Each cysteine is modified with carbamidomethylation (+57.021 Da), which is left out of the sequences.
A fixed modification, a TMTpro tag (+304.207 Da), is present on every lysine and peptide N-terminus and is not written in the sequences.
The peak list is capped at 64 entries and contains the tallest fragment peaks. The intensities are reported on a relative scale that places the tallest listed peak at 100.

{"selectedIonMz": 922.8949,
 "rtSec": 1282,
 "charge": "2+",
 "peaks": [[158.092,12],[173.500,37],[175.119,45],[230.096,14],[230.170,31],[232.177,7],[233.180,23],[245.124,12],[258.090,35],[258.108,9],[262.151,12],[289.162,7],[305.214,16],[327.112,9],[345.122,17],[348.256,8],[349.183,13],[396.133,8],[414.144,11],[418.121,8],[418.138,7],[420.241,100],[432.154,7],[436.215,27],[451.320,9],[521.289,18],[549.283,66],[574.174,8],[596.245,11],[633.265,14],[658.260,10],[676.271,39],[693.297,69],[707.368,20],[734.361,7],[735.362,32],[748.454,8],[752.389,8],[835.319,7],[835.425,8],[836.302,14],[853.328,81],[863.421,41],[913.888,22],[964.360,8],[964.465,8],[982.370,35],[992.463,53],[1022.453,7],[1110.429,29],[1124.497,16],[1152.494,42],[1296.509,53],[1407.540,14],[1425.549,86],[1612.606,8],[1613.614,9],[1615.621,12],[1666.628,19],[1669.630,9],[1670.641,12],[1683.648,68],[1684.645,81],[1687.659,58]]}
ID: DEWQECPCSSSR (confidence 99%)
Modified residues: only the fixed ones | Cleavages seen: 11 of 11 | Protein: Kelch repeat and BTB domain containing 11 (Kbtbd11, D4A5J1) | Residues: 484-495 | Order not shown by the fragments: none
Fragment assignments: b1 420.241, y11 1425.549, y7 853.328, y6 693.297, b2 549.283, y10 1296.509, b5 992.463, y1 175.119, b6 1152.494, b4 863.421, y6-NH3 676.271, y8 982.370, CP internal 258.090, b3 735.362, y9 1110.429, y4 436.215, parent-H2O^2+ 913.888, a3 707.368, a2 521.289, PCS internal 345.122, tag ion 305.214, a6 1124.497, y7-NH3 836.302, CP-CO internal 230.096, y11-H2O 1407.540, y3 349.183, y2-NH3 245.124, y2 262.151, y1-NH3 158.092, y5 596.245, PCS-H2O internal 327.112, QE internal 258.108, a4 835.425, CPC internal 418.121, y8-H2O 964.360, a5 964.465, y7-H2O 835.319, QEC internal 418.138, PCSS internal 432.154

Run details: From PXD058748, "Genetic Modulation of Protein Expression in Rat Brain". The sample comes from Rattus norvegicus. Enzyme: trypsin. Acquisition details: instrument Orbitrap Fusion, fragmentation HCD.